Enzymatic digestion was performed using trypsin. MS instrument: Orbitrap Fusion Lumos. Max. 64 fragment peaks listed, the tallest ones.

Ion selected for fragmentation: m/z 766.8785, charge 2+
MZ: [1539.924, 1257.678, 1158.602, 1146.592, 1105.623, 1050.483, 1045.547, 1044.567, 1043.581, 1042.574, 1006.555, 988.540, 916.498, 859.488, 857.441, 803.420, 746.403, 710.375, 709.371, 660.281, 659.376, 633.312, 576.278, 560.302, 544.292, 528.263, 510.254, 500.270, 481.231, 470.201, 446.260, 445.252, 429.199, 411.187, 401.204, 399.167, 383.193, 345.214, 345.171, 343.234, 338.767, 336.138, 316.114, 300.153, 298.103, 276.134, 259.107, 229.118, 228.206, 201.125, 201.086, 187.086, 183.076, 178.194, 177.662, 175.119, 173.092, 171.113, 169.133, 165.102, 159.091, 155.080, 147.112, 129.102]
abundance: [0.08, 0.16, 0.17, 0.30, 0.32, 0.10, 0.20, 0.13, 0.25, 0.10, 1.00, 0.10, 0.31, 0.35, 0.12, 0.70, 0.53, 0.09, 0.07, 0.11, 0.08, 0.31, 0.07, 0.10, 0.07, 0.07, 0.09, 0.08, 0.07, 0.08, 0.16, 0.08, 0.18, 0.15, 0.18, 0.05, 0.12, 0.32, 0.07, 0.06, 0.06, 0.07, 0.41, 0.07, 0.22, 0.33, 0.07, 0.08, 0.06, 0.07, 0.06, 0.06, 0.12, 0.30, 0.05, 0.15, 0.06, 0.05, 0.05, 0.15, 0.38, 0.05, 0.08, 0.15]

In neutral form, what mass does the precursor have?
Neutral mass = 2 × (m/z − 1.00728) = 1531.742 Da.

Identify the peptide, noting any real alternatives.
1) EAWTELGLGMAQAR (0.99)

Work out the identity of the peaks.
m/z 159.09: imm(W)
m/z 173.09: a2
m/z 175.12: y1
m/z 183.08: b2-H2O
m/z 201.09: b2
m/z 300.15: internal ELG
m/z 401.20: internal TELG
m/z 445.25: y4
m/z 470.20: b4-H2O
m/z 633.31: y6
m/z 746.40: y7
m/z 803.42: y8
m/z 916.50: y9
m/z 1045.55: y10
m/z 1146.59: y11
Probable second peptide in the scan: EADLVFISVNTPTK (2+), giving y1 147.11, b3 316.11, y3 345.21, b4 429.20, y4 446.26, b5 528.26, y5 560.30, y6 659.38, y8 859.49, y9 1006.56, y10 1105.62